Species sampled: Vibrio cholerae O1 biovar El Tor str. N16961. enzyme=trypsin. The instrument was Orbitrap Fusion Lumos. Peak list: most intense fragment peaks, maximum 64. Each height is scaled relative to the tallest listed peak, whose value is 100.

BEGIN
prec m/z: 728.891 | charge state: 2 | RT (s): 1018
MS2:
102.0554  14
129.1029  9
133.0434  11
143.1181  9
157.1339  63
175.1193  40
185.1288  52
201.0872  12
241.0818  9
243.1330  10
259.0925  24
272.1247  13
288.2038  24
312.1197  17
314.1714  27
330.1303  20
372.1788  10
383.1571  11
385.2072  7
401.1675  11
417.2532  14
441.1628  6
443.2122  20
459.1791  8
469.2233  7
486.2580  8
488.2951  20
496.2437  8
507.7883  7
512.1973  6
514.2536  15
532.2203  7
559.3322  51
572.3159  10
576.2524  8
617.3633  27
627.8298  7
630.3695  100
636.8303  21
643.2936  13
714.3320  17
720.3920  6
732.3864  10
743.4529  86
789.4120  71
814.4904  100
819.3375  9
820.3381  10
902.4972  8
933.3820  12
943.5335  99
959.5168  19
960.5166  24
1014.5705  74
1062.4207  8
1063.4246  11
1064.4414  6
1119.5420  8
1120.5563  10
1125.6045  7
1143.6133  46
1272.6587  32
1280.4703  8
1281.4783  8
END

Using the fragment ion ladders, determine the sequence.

The 2+ precursor at m/z 728.891 corresponds to a neutral mass of 1455.767 Da.

y ions: C-terminus first, starting mass water plus a proton (19.018):
y1 175.1193: +156.1015 = R
y3 417.2532: +242.1339 = possibly E + L/I, or K + N
y4 488.2951: +71.0419 = A
y5 559.3322: +71.0371 = A
y6 630.3695: +71.0373 = A
y7 743.4529: +113.0834 = L/I
y8 814.4904: +71.0375 = A
y9 943.5335: +129.0431 = E
y10 1014.5705: +71.0370 = A
y11 1143.6133: +129.0428 = E
y12 1272.6587: +129.0454 = E
End of the y ladder to MH+: 184.12 = possibly A + L/I

Reading the b ions from the N-terminus, with a proton (1.007) as the start:
b2 185.1288: +184.1215 = possibly A + L/I
b3 314.1714: +129.0426 = E
b4 443.2122: +129.0408 = E
b5 514.2536: +71.0414 = A
b6 643.2936: +129.0400 = E
b7 714.3320: +71.0384 = A

Putting the steps together: [gap 184.1215]EEAEALAAA[gap 242.1339]R. This is not a full sequence. L = Leu or Ile.

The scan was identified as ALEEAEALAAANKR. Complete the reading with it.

- AL: calculated 184.121, observed 184.1215
- NK: calculated 242.138, observed 242.1339
Its calculated mass is 1455.768 Da, and the precursor gives 1455.767.

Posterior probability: 0.99
Peak annotations:
immonium E	102.0554
a2	157.1339
y1	175.1193
b2	185.1288
int. EA	201.0872
int. EE-H2O	241.0818
int. LE	243.1330
int. EE	259.0925
int. AEA	272.1247
int. EEA-H2O	312.1197
b3	314.1714
int. EEA	330.1303
int. LEE	372.1788
int. AEAL	385.2072
int. EAEA	401.1675
y3	417.2532
b4	443.2122
a5	486.2580
y4	488.2951
b5-H2O	496.2437
y10 2+	507.7883
b5	514.2536
y5	559.3322
y11 2+	572.3159
y12-H2O 2+	627.8298
y6	630.3695
y12 2+	636.8303
b6	643.2936
b7	714.3320
y7	743.4529
y8	814.4904
y9	943.5335
y10	1014.5705
y11-H2O	1125.6045
y11	1143.6133
y12	1272.6587